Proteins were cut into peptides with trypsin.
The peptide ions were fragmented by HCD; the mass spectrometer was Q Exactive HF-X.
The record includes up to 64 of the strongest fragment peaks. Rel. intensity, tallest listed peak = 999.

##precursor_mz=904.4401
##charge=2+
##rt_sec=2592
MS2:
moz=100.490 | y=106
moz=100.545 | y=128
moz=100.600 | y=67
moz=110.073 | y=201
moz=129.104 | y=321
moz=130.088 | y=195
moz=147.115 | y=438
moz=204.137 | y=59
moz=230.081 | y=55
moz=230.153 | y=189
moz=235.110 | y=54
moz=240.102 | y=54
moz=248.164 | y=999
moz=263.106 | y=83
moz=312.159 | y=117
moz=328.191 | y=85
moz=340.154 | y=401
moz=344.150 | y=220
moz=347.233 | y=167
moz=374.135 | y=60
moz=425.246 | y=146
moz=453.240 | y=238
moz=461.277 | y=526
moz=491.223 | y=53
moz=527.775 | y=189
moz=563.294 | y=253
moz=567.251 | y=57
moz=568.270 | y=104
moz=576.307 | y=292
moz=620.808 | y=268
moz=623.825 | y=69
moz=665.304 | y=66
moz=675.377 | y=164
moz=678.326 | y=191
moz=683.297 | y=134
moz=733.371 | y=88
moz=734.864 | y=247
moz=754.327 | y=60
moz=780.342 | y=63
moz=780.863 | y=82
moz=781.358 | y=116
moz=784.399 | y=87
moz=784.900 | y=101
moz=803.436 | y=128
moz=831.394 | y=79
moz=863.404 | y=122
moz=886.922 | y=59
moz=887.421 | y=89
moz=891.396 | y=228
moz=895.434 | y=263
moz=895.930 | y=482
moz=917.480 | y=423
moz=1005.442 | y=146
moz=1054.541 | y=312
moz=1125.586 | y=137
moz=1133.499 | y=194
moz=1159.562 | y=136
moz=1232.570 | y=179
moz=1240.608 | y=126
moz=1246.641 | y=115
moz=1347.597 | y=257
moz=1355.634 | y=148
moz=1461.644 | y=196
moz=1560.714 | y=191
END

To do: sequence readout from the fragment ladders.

Taking the precursor at m/z 904.4401 with its charge of 2+, we get a neutral mass of 1806.866 Da.

The y-ion series, read from the C-terminus, with a start of 19.018 (water plus a proton):
y1 147.115: +128.097 = K
y2 248.164: +101.049 = T
y3 347.233: +99.069 = V
y4 461.277: +114.044 = N
y5 576.307: +115.030 = D
y6 675.377: +99.070 = V
y7 803.436: +128.059 = Q
y8 917.480: +114.044 = N
y9 1054.541: +137.061 = H
y10 1125.586: +71.045 = A
y11 1240.608: +115.022 = D
y12 1355.634: +115.026 = D
Going from the last y ion to the whole peptide (MH+): 452.24 = residues left unassigned

b-ion series, N-terminus onward, starting at 1.007 (a proton):
b? 340.154: +339.147 = residues left unassigned
b? 453.240: +113.086 = L/I
b? 568.270: +115.030 = D
b? 683.297: +115.027 = D
b? 891.396: +208.099 = a gap (could be A + H, in either order)
b? 1005.442: +114.046 = N
b? 1133.499: +128.057 = Q
b? 1232.570: +99.071 = V
b? 1347.597: +115.027 = D
b? 1461.644: +114.047 = N
b? 1560.714: +99.070 = V
The gap from the last b ion to the whole peptide (MH+, less water) is 229.15, which corresponds to a gap (could be K + T, in either order)

That gives {339.147}LDDAHNQVDNVTK; these steps do not settle the rest. Mass does not tell L from I, so L stands for either.

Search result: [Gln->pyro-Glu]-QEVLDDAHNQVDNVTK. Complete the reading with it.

The gap of 339.147 is [Gln->pyro-Glu]-QEV, calculated 339.143.
Whole peptide: calculated 1806.838 Da, measured 1806.866.

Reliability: firm, 99%
Fragment matches:
- imm H, 110.073
- y1-H2O, 129.104
- y1-NH3, 130.088
- y1, 147.115
- int DN, 230.081
- y2-H2O, 230.153
- y2, 248.164
- a3, 312.159
- int VLD, 328.191
- b3, 340.154
- int LDD, 344.150
- y3, 347.233
- a4, 425.246
- b4, 453.240
- y4, 461.277
- y9²⁺, 527.775
- y10²⁺, 563.294
- b10²⁺, 567.251
- b5, 568.270
- y5, 576.307
- y11²⁺, 620.808
- b12-H2O²⁺, 665.304
- y6, 675.377
- y12²⁺, 678.326
- b6, 683.297
- y13²⁺, 734.864
- b14²⁺, 780.863
- b14²⁺ isotope, 781.358
- y14²⁺, 784.399
- y14²⁺ isotope, 784.900
- y7, 803.436
- a8, 863.404
- b8, 891.396
- precursor-H2O²⁺, 895.434
- precursor-NH3²⁺, 895.930
- y8, 917.480
- b9, 1005.442
- y9, 1054.541
- y10, 1125.586
- b10, 1133.499
- b11, 1232.570
- y11, 1240.608
- b12, 1347.597
- y12, 1355.634
- b13, 1461.644
- b14, 1560.714